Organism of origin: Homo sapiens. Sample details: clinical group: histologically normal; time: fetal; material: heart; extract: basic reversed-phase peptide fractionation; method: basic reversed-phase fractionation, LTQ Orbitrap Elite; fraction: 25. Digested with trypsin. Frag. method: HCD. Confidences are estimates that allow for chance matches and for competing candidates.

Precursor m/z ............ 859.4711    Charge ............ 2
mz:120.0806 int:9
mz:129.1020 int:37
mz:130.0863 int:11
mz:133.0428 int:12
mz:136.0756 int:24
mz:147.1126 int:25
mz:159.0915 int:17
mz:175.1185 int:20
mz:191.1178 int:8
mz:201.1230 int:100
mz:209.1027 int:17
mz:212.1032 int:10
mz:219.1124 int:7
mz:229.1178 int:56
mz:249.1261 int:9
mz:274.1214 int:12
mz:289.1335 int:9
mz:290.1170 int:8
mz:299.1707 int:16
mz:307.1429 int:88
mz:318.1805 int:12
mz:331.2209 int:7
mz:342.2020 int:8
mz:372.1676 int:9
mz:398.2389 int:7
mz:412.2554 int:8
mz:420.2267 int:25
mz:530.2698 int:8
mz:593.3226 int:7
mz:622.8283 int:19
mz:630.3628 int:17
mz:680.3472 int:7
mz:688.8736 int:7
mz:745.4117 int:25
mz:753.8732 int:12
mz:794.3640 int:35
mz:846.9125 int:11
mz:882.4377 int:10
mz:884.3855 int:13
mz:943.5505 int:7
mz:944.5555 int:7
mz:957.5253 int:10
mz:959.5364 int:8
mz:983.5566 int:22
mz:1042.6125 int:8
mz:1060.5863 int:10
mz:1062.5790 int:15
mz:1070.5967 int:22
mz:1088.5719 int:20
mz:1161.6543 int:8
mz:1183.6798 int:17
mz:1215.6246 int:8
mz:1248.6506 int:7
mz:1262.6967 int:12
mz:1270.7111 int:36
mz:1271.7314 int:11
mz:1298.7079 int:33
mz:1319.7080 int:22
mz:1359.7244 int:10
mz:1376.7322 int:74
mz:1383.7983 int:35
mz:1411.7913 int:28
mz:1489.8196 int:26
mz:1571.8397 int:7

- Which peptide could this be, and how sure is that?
  N[Deamidated]ILGGTVFREPIIC[Carbamidomethyl]K
Est. probability: 99%

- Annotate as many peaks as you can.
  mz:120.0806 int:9 imm F
mz:129.1020 int:37 y1-H2O+
mz:130.0863 int:11 y1-NH3+
mz:133.0428 int:12 imm C(cam)
mz:136.0756 int:24 none
mz:147.1126 int:25 y1+
mz:159.0915 int:17 none
mz:175.1185 int:20 none
mz:191.1178 int:8 none
mz:201.1230 int:100 a2+
mz:209.1027 int:17 none
mz:212.1032 int:10 none
mz:219.1124 int:7 none
mz:229.1178 int:56 b2+
mz:249.1261 int:9 none
mz:274.1214 int:12 int IC[Carbamidomethyl]
mz:289.1335 int:9 y2-H2O+
mz:290.1170 int:8 y2-NH3+
mz:299.1707 int:16 none
mz:307.1429 int:88 y2+
mz:318.1805 int:12 none
mz:331.2209 int:7 none
mz:342.2020 int:8 b3+
mz:372.1676 int:9 none
mz:398.2389 int:7 none
mz:412.2554 int:8 none
mz:420.2267 int:25 y3+
mz:530.2698 int:8 int FREP
mz:593.3226 int:7 none
mz:622.8283 int:19 none
mz:630.3628 int:17 y5+
mz:680.3472 int:7 none
mz:688.8736 int:7 y12++
mz:745.4117 int:25 y13++
mz:753.8732 int:12 none
mz:794.3640 int:35 none
mz:846.9125 int:11 none
mz:882.4377 int:10 none
mz:884.3855 int:13 none
mz:943.5505 int:7 none
mz:944.5555 int:7 none
mz:957.5253 int:10 none
mz:959.5364 int:8 b9+
mz:983.5566 int:22 none
mz:1042.6125 int:8 none
mz:1060.5863 int:10 none
mz:1062.5790 int:15 y8+
mz:1070.5967 int:22 none
mz:1088.5719 int:20 b10+
mz:1161.6543 int:8 none
mz:1183.6798 int:17 none
mz:1215.6246 int:8 none
mz:1248.6506 int:7 none
mz:1262.6967 int:12 y10+
mz:1270.7111 int:36 a12+
mz:1271.7314 int:11 none
mz:1298.7079 int:33 b12+
mz:1319.7080 int:22 y11+
mz:1359.7244 int:10 none
mz:1376.7322 int:74 y12+
mz:1383.7983 int:35 a13+
mz:1411.7913 int:28 b13+
mz:1489.8196 int:26 y13+
mz:1571.8397 int:7 none

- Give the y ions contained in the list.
  y1, y2, y3, y5, y8, y10, y11, y12 and y13.